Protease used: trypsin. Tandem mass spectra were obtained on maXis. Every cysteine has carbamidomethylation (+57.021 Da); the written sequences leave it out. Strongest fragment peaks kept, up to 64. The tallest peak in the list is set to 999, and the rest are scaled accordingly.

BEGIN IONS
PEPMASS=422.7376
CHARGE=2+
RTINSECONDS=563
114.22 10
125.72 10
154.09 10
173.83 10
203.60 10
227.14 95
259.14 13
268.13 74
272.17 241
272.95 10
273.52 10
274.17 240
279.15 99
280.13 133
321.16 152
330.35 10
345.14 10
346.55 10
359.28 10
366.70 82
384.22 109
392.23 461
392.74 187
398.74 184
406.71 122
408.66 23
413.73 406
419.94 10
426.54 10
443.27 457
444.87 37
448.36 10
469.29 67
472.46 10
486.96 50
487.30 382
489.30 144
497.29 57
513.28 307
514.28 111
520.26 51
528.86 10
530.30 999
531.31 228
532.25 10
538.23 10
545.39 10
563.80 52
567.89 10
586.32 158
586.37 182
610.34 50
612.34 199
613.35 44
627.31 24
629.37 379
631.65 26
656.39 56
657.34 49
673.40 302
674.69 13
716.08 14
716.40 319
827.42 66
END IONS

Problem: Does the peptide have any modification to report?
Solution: Yes - carbamylation on K5.

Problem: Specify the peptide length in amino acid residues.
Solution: The peptide is 7 residues long.

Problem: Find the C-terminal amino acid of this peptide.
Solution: That is arginine (R).

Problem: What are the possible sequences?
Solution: QSVSK(+43.01)PR 90%

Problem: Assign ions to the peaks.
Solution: y2 272.17, prec-H2O^2 413.73, y3 443.27, y4-NH3 513.28, y4 530.30, y5-NH3 612.34, y5 629.37, y6 716.40

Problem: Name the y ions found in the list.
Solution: y2, y3, y4, y5 and y6.

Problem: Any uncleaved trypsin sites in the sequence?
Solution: Missed sites: 0.

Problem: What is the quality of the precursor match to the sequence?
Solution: Theoretical m/z = 422.7354, thus error = +5.2 ppm.